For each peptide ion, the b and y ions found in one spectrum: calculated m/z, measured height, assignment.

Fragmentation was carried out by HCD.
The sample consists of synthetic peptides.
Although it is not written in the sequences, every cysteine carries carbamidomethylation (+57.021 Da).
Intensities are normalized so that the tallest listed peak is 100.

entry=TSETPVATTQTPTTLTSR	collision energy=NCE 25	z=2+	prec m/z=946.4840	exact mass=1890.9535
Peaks
ion at 175.119, 2.0 = y1
ion at 189.087, 5.0 = b2
ion at 262.151, 3.0 = y2
ion at 318.130, 8.0 = b3
ion at 363.199, 9.0 = y3
ion at 419.177, 20.0 = b4
ion at 476.283, 5.0 = y4
ion at 516.230, 3.0 = b5
ion at 577.330, 2.0 = y5
ion at 615.298, 11.0 = b6
ion at 686.336, 13.0 = b7
ion at 737.399, 100.0 = y14(2+)
ion at 775.431, 36.0 = y7
ion at 787.383, 7.0 = b8
ion at 787.923, 19.0 = y15(2+)
ion at 876.479, 27.0 = y8
ion at 888.431, 3.0 = b9
ion at 1004.537, 17.0 = y9
ion at 1016.490, 4.0 = b10
ion at 1105.585, 31.0 = y10
ion at 1117.537, 7.0 = b11
ion at 1206.632, 44.0 = y11
ion at 1277.670, 36.0 = y12
ion at 1376.738, 5.0 = y13
ion at 1473.791, 46.0 = y14
ion at 1574.838, 3.0 = y15
END

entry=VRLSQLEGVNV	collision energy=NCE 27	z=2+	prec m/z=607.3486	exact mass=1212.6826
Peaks
ion at 118.086, 5.0 = y1
ion at 232.129, 54.0 = y2
ion at 256.177, 3.0 = b2
ion at 292.679, 1.0 = b5(2+)
ion at 331.198, 2.0 = y3
ion at 349.221, 3.0 = b6(2+)
ion at 369.261, 2.0 = b3
ion at 388.219, 2.0 = y4
ion at 413.743, 4.0 = b7(2+)
ion at 442.253, 17.0 = b8(2+)
ion at 456.293, 3.0 = b4
ion at 491.788, 6.0 = b9(2+)
ion at 517.262, 2.0 = y5
ion at 548.809, 4.0 = b10(2+)
ion at 584.352, 15.0 = b5
ion at 630.346, 2.0 = y6
ion at 697.436, 23.0 = b6
ion at 826.478, 47.0 = b7
ion at 883.500, 70.0 = b8
ion at 982.568, 100.0 = b9
ion at 1096.611, 13.0 = b10
ion at 1114.621, 1.0 = y10
END

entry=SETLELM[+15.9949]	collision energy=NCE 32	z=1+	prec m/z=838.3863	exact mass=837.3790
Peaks
ion at 166.053, 95.0 = y1
ion at 217.082, 39.0 = b2
ion at 279.137, 100.0 = y2
ion at 318.130, 79.0 = b3
ion at 408.180, 7.0 = y3
ion at 431.214, 23.0 = b4
ion at 560.256, 27.0 = b5
ion at 673.340, 9.0 = b6
END

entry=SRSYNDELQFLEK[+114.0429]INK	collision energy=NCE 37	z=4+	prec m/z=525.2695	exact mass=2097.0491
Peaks
ion at 147.113, 41.0 = y1
ion at 244.140, 31.0 = b2
ion at 261.156, 66.0 = y2
ion at 331.172, 37.0 = b3
ion at 362.156, 6.0 = b6(2+)
ion at 374.240, 34.0 = y3
ion at 429.756, 8.0 = y6(2+)
ion at 494.236, 78.0 = b4
ion at 608.279, 55.0 = b5
ion at 616.378, 49.0 = y4
ion at 651.322, 10.0 = b15(3+)
ion at 723.306, 100.0 = b6
ion at 745.420, 89.0 = y5
ion at 852.348, 63.0 = b7
ion at 858.504, 52.0 = y6
ion at 965.432, 10.0 = b8
ion at 1005.573, 61.0 = y7
ion at 1133.631, 7.0 = y8
END

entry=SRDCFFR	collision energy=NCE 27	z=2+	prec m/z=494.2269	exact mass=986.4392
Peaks
ion at 175.119, 79.0 = y1
ion at 244.140, 17.0 = b2
ion at 322.187, 16.0 = y2
ion at 333.637, 3.0 = b5(2+)
ion at 359.167, 48.0 = b3
ion at 450.711, 4.0 = y6(2+)
ion at 469.256, 17.0 = y3
ion at 519.198, 17.0 = b4
ion at 629.286, 62.0 = y4
ion at 666.266, 53.0 = b5
ion at 744.313, 100.0 = y5
ion at 813.335, 71.0 = b6
END

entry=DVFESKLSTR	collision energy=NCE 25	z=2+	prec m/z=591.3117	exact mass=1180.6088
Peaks
ion at 215.103, 20.0 = b2
ion at 484.264, 100.0 = y8(2+)
ion at 533.798, 40.0 = y9(2+)
ion at 691.410, 40.0 = y6
ion at 820.452, 20.0 = y7
ion at 967.521, 40.0 = y8
END

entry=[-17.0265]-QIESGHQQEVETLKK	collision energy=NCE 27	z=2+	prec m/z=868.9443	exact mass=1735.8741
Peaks
ion at 147.113, 52.0 = y1
ion at 275.208, 100.0 = y2
ion at 489.340, 83.0 = y4
ion at 618.382, 57.0 = y5
ion at 620.338, 89.0 = y10(2+)
ion at 624.778, 26.0 = b11(2+)
ion at 635.278, 77.0 = b6
ion at 648.849, 46.0 = y11(2+)
ion at 692.365, 73.0 = y12(2+)
ion at 717.451, 51.0 = y6
ion at 763.337, 78.0 = b7
ion at 891.396, 49.0 = b8
ion at 974.552, 70.0 = y8
ion at 1020.438, 64.0 = b9
ion at 1102.610, 86.0 = y9
ion at 1119.506, 83.0 = b10
ion at 1248.549, 98.0 = b11
ion at 1349.597, 47.0 = b12
END

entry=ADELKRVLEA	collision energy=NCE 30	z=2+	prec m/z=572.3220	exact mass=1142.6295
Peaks
ion at 187.071, 45.0 = b2
ion at 219.098, 11.0 = y2
ion at 316.114, 59.0 = b3
ion at 332.182, 5.0 = y3
ion at 406.735, 9.0 = b7(2+)
ion at 414.769, 36.0 = y7(2+)
ion at 429.198, 7.0 = b4
ion at 463.277, 48.0 = b8(2+)
ion at 479.290, 71.0 = y8(2+)
ion at 527.798, 81.0 = b9(2+)
ion at 536.803, 100.0 = y9(2+)
ion at 587.351, 43.0 = y5
ion at 713.394, 12.0 = b6
ion at 715.446, 54.0 = y6
ion at 812.462, 17.0 = b7
ion at 828.530, 30.0 = y7
ion at 925.547, 29.0 = b8
ion at 957.573, 18.0 = y8
END

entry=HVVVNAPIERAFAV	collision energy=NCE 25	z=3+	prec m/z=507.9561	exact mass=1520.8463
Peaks
ion at 118.086, 24.0 = y1
ion at 189.123, 18.0 = y2
ion at 218.139, 2.0 = b4(2+)
ion at 237.135, 20.0 = b2
ion at 275.161, 10.0 = b5(2+)
ion at 310.679, 13.0 = b6(2+)
ion at 336.203, 15.0 = b3
ion at 359.206, 6.0 = b7(2+)
ion at 435.271, 16.0 = b4
ion at 451.758, 100.0 = y8(2+)
ion at 487.277, 5.0 = y9(2+)
ion at 549.314, 52.0 = b5
ion at 558.320, 3.0 = b10(2+)
ion at 563.330, 5.0 = y5
ion at 593.838, 20.0 = b11(2+)
ion at 620.352, 63.0 = b6
ion at 667.372, 38.0 = b12(2+)
ion at 692.373, 27.0 = y6
ion at 702.891, 55.0 = b13(2+)
ion at 805.457, 20.0 = y7
ion at 902.509, 43.0 = y8
ion at 973.547, 1.0 = y9
END